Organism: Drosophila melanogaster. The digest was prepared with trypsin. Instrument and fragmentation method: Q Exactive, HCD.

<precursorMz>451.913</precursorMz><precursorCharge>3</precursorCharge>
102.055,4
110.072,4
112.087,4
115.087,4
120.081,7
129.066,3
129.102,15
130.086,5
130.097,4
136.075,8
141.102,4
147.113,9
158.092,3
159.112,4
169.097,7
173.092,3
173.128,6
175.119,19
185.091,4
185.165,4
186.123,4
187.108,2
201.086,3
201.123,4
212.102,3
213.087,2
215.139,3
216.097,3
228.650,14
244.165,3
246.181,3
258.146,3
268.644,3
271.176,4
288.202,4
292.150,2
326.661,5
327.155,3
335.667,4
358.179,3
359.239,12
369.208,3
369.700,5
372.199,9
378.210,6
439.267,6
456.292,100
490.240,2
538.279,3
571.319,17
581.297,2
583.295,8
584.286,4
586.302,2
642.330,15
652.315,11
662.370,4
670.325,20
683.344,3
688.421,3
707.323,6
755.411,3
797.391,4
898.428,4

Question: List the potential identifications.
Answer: TNRPNSIDPALR, confident

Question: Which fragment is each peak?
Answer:
112.087  imm(R-NH3)
141.102  int(PA-CO)
158.092  y1-NH3+
169.097  int(PA)
173.128  int(SI-CO)
175.119  y1+
185.091  int(DP-CO)
201.123  int(SI)
212.102  int(PN)
213.087  int(DP)
216.097  b2+
228.650  y4++
271.176  y2-NH3+
288.202  y2+
292.150  b5++
326.661  b6-H2O++
327.155  b6-NH3++
335.667  b6++
359.239  y3+
372.199  b3+
439.267  y4-NH3+
456.292  y4+
571.319  y5+
583.295  b5+
642.330  a6+
652.315  b6-H2O+
670.325  b6+
898.428  b8+

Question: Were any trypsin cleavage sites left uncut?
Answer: It has none.

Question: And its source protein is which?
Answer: Transitional endoplasmic reticulum ATPase TER94 (TER94, Q7KN62), residues 344 to 355 (not unique: other genes encoding it, 1).

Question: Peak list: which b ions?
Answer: b2, b3, b5, b6 and b8.

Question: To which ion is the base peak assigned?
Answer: The peak at m/z 456.292 is assigned to y4+, which represents the last 4 residues (PALR), charge 1+.